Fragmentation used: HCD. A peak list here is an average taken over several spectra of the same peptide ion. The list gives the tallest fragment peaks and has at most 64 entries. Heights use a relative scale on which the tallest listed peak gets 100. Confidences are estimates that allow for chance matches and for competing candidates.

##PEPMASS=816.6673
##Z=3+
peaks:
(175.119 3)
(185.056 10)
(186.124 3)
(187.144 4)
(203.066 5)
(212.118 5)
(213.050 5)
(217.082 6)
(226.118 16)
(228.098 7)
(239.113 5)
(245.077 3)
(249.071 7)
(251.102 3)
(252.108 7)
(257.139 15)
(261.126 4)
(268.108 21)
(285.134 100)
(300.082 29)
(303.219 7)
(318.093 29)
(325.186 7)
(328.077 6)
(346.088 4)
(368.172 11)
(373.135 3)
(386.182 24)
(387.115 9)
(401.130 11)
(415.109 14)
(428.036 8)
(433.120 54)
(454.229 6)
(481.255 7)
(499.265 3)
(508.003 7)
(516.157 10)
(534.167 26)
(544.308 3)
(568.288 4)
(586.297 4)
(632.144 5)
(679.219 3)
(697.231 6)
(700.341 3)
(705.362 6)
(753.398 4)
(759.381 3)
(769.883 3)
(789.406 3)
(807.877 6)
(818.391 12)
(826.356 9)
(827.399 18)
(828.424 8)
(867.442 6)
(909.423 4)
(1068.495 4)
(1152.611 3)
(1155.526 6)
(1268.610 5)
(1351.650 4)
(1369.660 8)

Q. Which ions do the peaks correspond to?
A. b2 (285.134) | y4-H3PO4 (433.120) | y3-H3PO4 (318.093) | y5-H3PO4 (534.167) | b3 (386.182) | b16^2 (827.399) | internal-PQ (226.118) | a2 (257.139) | b16-H2O^2 (818.391) | b3-H2O (368.172) | internal-PQV (325.186) | y2 (249.071) | b4-H2O (481.255) | internal-TD (217.082) | internal-PQVE (454.229) | b14^2 (705.362) | y6-H3PO4 (697.231) | y5 (632.144) | internal-HT (239.113) | b5 (586.297) | b5-H2O (568.288) | b4 (499.265) | b15^2 (769.883) | b11 (1152.611) | b7 (700.341) | internal-GAED (373.135) | internal-ED (245.077) | internal-GK (186.124)

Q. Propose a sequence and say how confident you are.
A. FHTLSGGKPQVEGAEDYTDS[Phospho]DD (0.85); FHTLSGGKPQVEGAEDYT[Phospho]DSDD (0.15)

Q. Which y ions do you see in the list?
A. y2 and y5.